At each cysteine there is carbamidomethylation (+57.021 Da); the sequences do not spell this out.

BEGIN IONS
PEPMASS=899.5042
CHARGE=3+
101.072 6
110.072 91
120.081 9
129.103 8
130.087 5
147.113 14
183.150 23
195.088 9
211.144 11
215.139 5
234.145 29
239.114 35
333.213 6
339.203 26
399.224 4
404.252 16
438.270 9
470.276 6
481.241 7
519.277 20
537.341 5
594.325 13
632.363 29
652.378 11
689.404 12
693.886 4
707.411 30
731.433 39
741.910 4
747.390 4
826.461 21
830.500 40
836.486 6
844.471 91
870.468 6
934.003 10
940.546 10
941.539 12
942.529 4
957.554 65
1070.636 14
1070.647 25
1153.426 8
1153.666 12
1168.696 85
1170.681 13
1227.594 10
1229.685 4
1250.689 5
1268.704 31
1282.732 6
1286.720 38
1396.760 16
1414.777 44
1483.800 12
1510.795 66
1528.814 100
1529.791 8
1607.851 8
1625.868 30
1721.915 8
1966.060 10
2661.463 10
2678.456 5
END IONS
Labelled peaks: 101.072 is immonium Q, 110.072 is immonium H, 129.103 is y1-H2O, 130.087 is y1-NH3, 147.113 is y1, 183.150 is internal-PI-CO, 211.144 is internal-PI, 215.139 is internal-TL, 234.145 is y2, 239.114 is b2, 333.213 is y3, 339.203 is internal-PIQ, 399.224 is internal-VIDA, 404.252 is y4, 438.270 is internal-PIQV, 470.276 is b8-H2O²⁺, 481.241 is b4, 519.277 is y5, 537.341 is internal-PIQVV, 594.325 is b5, 632.363 is y6, 689.404 is b6-H2O, 707.411 is b6, 731.433 is y7, 826.461 is b7-H2O, 830.500 is y8, 844.471 is b7, 934.003 is b16²⁺, 940.546 is y9-H2O, 941.539 is y9-NH3, 957.554 is b8, 1070.636 is b9, 1153.666 is b10-H2O, 1168.696 is y11, 1268.704 is b11-H2O, 1282.732 is y12, 1286.720 is b11, 1396.760 is b12-H2O, 1414.777 is b12, 1510.795 is b13-H2O, 1528.814 is b13, 1607.851 is b14-H2O, 1625.868 is b14, 1721.915 is b15-NH3
Assignment: HTLEIIHLLTDQNPIQVVIDAVSK (very high, 99%)
Formula: C121H202N32O37; Monoisotopic mass: 2695.4909 Da; Matched intensity: 87%; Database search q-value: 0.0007; From protein: 40S ribosomal protein S5, putative (Tb11.02.4170, Q385D9); Position in protein: 81-104

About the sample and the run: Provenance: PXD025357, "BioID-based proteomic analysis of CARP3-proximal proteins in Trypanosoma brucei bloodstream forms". The sample analysed here came from Trypanosoma brucei. Sample conditions: material: cells; time: bloodstream form. Protein cleavage by trypsin. Instrument for these spectra: Q Exactive. The peak lists were processed by MaxQuant, which moves fragments of known charge to their 1+ m/z.